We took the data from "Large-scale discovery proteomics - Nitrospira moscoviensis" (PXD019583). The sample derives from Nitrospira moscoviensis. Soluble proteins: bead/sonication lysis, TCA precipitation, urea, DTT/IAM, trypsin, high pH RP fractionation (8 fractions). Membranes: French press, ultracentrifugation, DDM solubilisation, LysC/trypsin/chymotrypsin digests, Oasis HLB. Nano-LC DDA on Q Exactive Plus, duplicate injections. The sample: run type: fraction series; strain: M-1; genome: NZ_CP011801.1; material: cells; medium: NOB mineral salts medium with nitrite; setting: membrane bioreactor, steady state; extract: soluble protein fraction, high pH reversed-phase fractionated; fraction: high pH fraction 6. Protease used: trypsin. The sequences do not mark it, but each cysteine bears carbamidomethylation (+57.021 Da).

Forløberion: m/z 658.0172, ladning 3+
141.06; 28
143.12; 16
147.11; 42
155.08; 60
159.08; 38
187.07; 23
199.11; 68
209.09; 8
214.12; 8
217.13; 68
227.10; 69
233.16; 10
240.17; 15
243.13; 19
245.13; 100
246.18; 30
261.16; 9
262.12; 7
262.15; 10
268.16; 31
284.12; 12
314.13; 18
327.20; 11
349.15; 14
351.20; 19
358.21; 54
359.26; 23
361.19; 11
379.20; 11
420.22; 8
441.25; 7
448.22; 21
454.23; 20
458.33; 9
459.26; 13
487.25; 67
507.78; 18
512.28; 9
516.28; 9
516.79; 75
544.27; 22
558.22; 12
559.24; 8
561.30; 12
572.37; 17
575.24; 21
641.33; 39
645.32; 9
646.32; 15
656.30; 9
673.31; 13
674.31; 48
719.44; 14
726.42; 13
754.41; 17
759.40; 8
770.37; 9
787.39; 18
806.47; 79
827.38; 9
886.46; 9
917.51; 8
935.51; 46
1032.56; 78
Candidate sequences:
  GEPFLEPGLPESFNVLVK (0.99)
Monoisotopic mass: 1971.0353 Da; Precursor error: -2.8 ppm; Matched intensity: 57%; Cleavages seen: 15 of 17; Protein match: DNA-directed RNA polymerase subunit beta (rpoB, A0A0K2GAJ6); Location: 1285-1302; Precursor neutral mass: 1971.030 Da; Order not shown by the fragments: G1-E2, F4-L5
Interpreted peaks:
- y1, 147.11
- a2, 159.08
- b2, 187.07
- y2, 246.18
- int(PGL), 268.16
- b3, 284.12
- int(PES), 314.13
- int(NVL), 327.20
- int(SFN), 349.15
- int(PFL), 358.21
- y3, 359.26
- int(FNV), 361.19
- int(SFNV), 448.22
- y4, 458.33
- y8-H2O^2, 459.26
- int(EPFL), 487.25
- y9-H2O^2, 507.78
- a5, 516.28
- y9^2, 516.79
- b5, 544.27
- y5, 572.37
- int(PESFN), 575.24
- int(PFLEPG), 641.33
- a6, 645.32
- b6, 673.31
- int(PESFNV), 674.31
- y6, 719.44
- b7, 770.37
- y7, 806.47
- b8, 827.38
- y8-H2O, 917.51
- y8, 935.51
- y9, 1032.56